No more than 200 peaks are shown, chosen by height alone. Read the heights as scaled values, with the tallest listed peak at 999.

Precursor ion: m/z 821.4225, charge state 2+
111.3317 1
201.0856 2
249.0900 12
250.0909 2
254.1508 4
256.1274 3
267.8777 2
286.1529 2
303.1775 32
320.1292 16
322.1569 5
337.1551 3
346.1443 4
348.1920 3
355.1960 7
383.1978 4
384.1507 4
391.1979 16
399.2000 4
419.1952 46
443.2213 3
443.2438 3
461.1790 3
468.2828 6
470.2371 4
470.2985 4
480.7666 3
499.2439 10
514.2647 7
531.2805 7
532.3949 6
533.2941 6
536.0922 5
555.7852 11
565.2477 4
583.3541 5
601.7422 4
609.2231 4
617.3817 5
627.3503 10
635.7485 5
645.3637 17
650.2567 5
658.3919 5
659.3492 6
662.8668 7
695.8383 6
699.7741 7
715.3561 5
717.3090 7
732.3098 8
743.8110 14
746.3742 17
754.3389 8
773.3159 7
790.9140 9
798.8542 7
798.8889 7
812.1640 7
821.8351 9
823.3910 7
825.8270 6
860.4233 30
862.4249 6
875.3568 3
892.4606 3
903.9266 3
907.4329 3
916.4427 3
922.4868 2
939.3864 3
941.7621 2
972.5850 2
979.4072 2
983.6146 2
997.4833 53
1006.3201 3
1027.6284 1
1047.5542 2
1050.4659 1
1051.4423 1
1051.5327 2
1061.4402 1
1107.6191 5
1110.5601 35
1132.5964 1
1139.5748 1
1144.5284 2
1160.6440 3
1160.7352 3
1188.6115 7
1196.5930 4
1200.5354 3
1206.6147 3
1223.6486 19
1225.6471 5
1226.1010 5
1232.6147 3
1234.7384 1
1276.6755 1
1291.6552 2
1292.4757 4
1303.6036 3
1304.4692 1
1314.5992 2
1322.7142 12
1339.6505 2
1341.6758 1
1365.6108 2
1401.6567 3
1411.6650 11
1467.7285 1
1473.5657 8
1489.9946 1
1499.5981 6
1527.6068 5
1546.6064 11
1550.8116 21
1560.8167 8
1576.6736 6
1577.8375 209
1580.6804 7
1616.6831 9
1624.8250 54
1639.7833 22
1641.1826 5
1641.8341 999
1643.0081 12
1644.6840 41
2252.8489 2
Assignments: y2 +QR at 303.1775, y5 +QLD at 659.3492, y6 +S at 746.3742, y7 +N at 860.4233, y8 +H at 997.4833, y8 2+ at 499.2439, y9 +L at 1110.5601, y9 2+ at 555.7852, y10 +L at 1223.6486, y11 +V at 1322.7142, b2 +M(ox)T at 249.0900, b3 +A at 320.1292, b4 +V at 419.1952, b6 +LL at 645.3637, b13 at 1467.7285, y2-NH3 at 286.1529, b3-CH4SO at 256.1274, b4-CH4SO at 355.1960, b5-CH4SO at 468.2828, b5-H2O at 514.2647, b6-H2O at 627.3503, b10-CH4SO at 1047.5542, b11-CH4SO at 1160.6440, a4 at 391.1979, precursor at 1641.8341, b2 iso1 at 250.0909
Proposed sequence: M(ox)TAVLLHNSQLDQR (high)
PTMs: oxidation on M1; Precursor error: +0.0 ppm; Taxon: Mus musculus; Termini: one end was not made by the enzyme

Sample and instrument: Sample source (organism): Mus musculus. The sample: treatment: proximity-dependent biotinylation of Lima1 interactors; extract: anti-biotin antibody enrichment of biotinylated peptides. Digestion protease: trypsin. Spectrometer: timsTOF Pro. Fragments with a clear isotope pattern were recalculated as singly charged ions.